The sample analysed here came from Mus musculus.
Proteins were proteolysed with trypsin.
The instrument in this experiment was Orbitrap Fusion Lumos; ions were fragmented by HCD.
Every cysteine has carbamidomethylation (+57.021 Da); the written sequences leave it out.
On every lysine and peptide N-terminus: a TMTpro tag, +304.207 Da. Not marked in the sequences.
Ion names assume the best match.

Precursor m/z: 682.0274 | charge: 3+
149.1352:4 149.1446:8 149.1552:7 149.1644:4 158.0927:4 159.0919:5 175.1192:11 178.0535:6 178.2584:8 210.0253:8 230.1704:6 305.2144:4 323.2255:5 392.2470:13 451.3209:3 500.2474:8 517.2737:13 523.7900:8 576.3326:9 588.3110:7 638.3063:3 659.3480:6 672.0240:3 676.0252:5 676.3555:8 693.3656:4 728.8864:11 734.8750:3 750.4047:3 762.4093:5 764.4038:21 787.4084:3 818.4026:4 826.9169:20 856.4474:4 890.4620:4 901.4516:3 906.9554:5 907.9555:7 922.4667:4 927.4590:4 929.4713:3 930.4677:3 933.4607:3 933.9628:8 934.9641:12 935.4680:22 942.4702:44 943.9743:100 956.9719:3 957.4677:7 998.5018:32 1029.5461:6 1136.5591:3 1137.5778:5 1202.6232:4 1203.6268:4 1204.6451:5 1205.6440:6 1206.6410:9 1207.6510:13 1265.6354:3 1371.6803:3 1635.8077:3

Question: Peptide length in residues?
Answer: Residue count: 16.

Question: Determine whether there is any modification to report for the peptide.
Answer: Negative.

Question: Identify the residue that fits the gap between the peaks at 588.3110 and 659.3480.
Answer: The separation is 71.0370, consistent with alanine (A) at residue mass 71.0371.

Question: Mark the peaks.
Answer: 998.5018 (y10), 764.4038 (b11++), 826.9169 (y15++), 517.2737 (y5), 392.2470 (b1), 175.1192 (y1), 728.8864 (b10++), 576.3326 (b3), 523.7900 (b6++), 676.3555 (p-NH3+++), 500.2474 (y5-NH3), 588.3110 (y6), 659.3480 (y7), 1029.5461 (b6-NH3), 676.0252 (p-H2O+++), 1137.5778 (y11-NH3), 762.4093 (b4), 159.0919 (immonium W), 158.0927 (y1-NH3), 693.3656 (b9++), 305.2144 (whole tag), 856.4474 (b13++), 890.4620 (b5), 818.4026 (y15-NH3++), 787.4084 (y8), 734.8750 (y13++), 1635.8077 (y15-NH3), 1265.6354 (y12-NH3), 901.4516 (y9)

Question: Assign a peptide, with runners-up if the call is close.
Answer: SPSWQRPNQAAPSTGR
Confidence: 99%
Alternatives: none found

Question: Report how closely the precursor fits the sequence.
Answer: The deviation from the calculated m/z of 682.0263 is +1.6 ppm.

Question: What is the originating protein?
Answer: PDZ and LIM domain protein 5 (Pdlim5, Q8CI51), residues 359 to 374.